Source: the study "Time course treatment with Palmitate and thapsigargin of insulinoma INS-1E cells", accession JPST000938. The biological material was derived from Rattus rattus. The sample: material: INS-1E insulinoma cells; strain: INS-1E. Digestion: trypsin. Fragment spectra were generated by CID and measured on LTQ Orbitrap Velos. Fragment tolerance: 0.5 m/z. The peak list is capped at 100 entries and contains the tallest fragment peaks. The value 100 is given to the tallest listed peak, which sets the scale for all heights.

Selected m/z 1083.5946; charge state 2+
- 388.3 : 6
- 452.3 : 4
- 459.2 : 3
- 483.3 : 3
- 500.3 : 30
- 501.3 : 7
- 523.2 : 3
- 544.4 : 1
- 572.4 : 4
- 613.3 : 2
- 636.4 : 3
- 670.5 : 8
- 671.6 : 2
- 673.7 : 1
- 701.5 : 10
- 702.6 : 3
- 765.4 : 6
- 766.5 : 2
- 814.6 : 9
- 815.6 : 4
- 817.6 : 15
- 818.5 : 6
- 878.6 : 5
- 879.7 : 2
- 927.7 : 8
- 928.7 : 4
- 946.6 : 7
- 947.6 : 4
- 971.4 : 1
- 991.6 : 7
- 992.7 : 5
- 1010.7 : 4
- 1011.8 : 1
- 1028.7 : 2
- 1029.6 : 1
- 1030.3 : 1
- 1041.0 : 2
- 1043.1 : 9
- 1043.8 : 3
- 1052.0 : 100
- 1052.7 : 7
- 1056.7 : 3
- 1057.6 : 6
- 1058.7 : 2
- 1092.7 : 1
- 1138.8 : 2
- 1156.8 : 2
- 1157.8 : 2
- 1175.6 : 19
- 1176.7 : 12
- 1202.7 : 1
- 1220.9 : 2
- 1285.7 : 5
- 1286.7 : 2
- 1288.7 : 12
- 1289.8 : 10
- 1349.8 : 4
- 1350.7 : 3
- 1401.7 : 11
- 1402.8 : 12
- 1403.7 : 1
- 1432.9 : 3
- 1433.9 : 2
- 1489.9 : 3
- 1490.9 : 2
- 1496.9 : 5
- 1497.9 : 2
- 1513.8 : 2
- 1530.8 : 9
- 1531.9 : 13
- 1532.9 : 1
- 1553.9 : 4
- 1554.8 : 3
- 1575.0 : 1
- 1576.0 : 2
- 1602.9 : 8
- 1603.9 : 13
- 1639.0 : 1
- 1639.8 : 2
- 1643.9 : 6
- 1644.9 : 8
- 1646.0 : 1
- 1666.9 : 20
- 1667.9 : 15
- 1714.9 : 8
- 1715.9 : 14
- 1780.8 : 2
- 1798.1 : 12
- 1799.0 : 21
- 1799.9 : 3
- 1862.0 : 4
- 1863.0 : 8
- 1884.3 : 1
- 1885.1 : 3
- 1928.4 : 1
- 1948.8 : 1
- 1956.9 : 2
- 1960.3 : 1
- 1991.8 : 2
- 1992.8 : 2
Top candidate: (+304.21)-M(+15.99)ALELLTQEFGIPVER
Match probability: 99%
Not ruled out: none
Monoisotopic mass: 2165.1709 Da | Matched intensity: 45% | Backbone bonds with an ion: 12 of 15 | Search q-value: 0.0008 | Precursor neutral mass: 2165.175 Da
Interpreted peaks: 452.3 is b1; 483.3 is y4-NH3; 500.3 is y4; 501.3 is y4 M+1; 523.2 is b2; 613.3 is y5; 636.4 is b3; 670.5 is y6; 671.6 is y6 M+1; 701.5 is y12++; 765.4 is b4; 766.5 is b4 M+1; 817.6 is y7; 818.5 is y7 M+1; 878.6 is b5; 879.7 is b5 M+1; 946.6 is y8; 947.6 is y8 M+1; 991.6 is b6; 992.7 is b6 M+1; 1175.6 is y10; 1176.7 is y10 M+1; 1288.7 is y11; 1289.8 is y11 M+1; 1349.8 is b9; 1350.7 is b9 M+1; 1401.7 is y12; 1496.9 is b10; 1497.9 is b10 M+1; 1530.8 is y13; 1553.9 is b11; 1554.8 is b11 M+1; 1643.9 is y14; 1666.9 is b12; 1667.9 is b12 M+1; 1714.9 is y15; 1863.0 is b14